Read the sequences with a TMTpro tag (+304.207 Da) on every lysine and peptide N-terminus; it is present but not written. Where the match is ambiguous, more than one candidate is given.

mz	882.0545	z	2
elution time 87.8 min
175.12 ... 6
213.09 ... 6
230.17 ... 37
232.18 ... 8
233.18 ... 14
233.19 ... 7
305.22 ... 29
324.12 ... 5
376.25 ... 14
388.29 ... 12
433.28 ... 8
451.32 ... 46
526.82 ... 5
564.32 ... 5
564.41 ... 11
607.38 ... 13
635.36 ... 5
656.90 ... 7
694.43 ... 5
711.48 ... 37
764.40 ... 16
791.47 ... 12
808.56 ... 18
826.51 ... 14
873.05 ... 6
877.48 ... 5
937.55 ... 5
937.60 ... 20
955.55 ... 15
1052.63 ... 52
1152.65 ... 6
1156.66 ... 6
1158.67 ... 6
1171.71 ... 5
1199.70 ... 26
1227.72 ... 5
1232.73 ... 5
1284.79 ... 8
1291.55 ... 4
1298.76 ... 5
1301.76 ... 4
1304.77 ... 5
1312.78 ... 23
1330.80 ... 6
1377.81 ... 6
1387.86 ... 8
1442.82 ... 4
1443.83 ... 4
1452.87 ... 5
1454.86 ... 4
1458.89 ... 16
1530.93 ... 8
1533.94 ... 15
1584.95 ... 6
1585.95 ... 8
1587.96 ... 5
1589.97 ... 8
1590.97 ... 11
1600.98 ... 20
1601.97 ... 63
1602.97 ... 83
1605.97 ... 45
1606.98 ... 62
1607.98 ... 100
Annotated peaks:
- y1, 451.32
- y2, 564.41
- y3, 711.48
- y4, 826.51
- y5, 955.55
- y6, 1387.86
- y6^2, 694.43
- b1, 376.25
- b2, 808.56
- b3, 937.60
- b4, 1052.63
- b4^2, 526.82
- b5, 1199.70
- b6, 1312.78
- b6^2, 656.90
- y5-18, 937.55
- a5, 1171.71
- a6, 1284.79
- parent-18^2, 873.05
- intact tag, 305.22
Hits:
1. AKEDFLK 0.99
Mods: only the fixed ones | Formula: C63[13C]21H138N12[15N]6O21 | Backbone bonds with an ion: 6 of 6 | Precursor neutral mass: 1762.094 Da

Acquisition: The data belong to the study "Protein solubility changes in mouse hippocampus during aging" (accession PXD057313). The material is from Mus musculus. Hippocampal tissue fractions run on short gels, in-gel trypsin digestion, TMT18-plex labelling, pooled, basic pH RP fractionation, nano C18 90 min gradient LC-MS/MS on Orbitrap Exploris 480, data-dependent HCD. The proteins underwent trypsin digestion. For these measurements the instrument was Orbitrap Exploris 480 and fragmentation was done by HCD.